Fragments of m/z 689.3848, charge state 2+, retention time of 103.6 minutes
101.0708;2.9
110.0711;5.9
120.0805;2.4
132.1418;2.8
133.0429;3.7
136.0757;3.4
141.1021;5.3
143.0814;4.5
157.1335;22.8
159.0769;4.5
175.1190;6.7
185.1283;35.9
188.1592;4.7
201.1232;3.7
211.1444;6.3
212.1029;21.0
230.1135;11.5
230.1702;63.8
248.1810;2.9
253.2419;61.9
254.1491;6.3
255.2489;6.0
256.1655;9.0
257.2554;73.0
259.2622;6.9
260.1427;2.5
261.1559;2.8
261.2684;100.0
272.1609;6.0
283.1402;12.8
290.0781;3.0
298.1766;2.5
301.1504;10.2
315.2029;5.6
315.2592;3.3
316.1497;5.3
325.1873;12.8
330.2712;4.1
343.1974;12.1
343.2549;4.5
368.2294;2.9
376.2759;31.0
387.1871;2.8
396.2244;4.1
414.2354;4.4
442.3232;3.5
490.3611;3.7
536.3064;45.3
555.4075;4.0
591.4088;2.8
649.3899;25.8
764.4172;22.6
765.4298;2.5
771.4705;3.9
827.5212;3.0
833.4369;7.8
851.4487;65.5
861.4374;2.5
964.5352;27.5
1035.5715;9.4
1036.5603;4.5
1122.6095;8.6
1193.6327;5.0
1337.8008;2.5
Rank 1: IAASALSDIC(cam)K(tmt) (99%)
Formula: C56[13C]4H105N14[15N]O19S; Theoretical neutral mass: 1376.7536 Da; Precursor mass error: +1.0 ppm; Bonds covered: 9 of 10; Source protein: Sperm-associated antigen 6 (MGAL_10B072896, A0A8B6GL71); Precursor neutral mass: 1376.755 Da
Interpreted peaks: 133.0429: imm(C(cam)) | 143.0814: int AA | 157.1335: a2 | 159.0769: int AS | 185.1283: b2 | 201.1232: int LS | 212.1029: int AAS-H2O | 230.1135: int AAS | 230.1702: intact tag | 254.1491: int SAL-H2O | 256.1655: b3 | 272.1609: int SAL | 301.1504: int AASA | 315.2029: a4 | 316.1497: int LSD | 325.1873: b4-H2O | 343.1974: b4 | 376.2759: y1 | 387.1871: int ALSD | 396.2244: b5-H2O | 414.2354: b5 | 536.3064: y2 | 649.3899: y3 | 764.4172: y4 | 833.4369: y5-H2O | 851.4487: y5 | 964.5352: y6 | 1035.5715: y7 | 1122.6095: y8 | 1193.6327: y9

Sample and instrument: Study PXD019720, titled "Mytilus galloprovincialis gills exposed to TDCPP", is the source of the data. The biological material was derived from Mytilus galloprovincialis. Sample conditions: run type: fraction series; material: gills; mixed conditions: control, solvent control (acetone) and TDCPP 10 µg/L at 7 and 28 days; extract: high pH reversed-phase peptide fraction; fraction: fraction 4. Peptides were produced with trypsin as the protease. For these measurements the instrument was LTQ Orbitrap Elite.